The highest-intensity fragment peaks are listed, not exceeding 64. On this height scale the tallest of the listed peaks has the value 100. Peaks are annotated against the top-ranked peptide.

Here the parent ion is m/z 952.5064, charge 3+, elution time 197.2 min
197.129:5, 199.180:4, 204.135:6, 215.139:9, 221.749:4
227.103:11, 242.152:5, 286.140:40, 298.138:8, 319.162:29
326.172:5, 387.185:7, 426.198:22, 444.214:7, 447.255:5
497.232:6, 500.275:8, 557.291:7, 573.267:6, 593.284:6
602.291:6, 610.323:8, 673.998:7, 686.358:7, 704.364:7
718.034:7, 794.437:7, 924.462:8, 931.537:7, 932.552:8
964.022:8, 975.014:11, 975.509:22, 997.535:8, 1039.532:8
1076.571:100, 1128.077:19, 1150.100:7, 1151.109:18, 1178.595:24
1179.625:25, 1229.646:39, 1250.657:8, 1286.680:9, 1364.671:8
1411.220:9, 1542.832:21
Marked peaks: y2 +GK (204.135); y3 +N[+0.9840] (319.162); y4 +K (447.255); y10 (997.535); y15 (1542.832); y21²⁺ (1076.571); y22²⁺ +F (1150.100); y23²⁺ +G (1178.595); b3 +GVE (286.140); b5 +IT (500.275); b6 +G (557.291); b7 +F (704.364); b7-H2O (686.358); int(IT-H2O) (197.129); int(IT) (215.139); int(PE) (227.103); int(ALG) (242.152); int(PEA) (298.138); int(PEAQ) (426.198); int(PEAQA) (497.232); int(PEAQAL) (610.323)
Suggested sequence: GVEITGFPEAQALGLEVFHAGTALKN[+0.9840]GK
Match probability: 0.90
Competing matches: none
Modified residues: deamidation on N26
Precursor mass error: +3.8 ppm
Intensity explained: 56%
Protein match: Trifunctional purine biosynthetic protein adenosine-3 (GART, P22102)
Protein positions: 351-378
Species: Homo sapiens
Neutral mass: 2854.497 Da
Residues whose order the peaks leave open: G1-E3, I4-T5, P8-L13, G14-F18, H19-L24, G27-K28

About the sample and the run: The sample analysed here came from Homo sapiens. Experimental condition: strain: LoVo. Protease for the digest: trypsin. MS/MS fragmentation: HCD.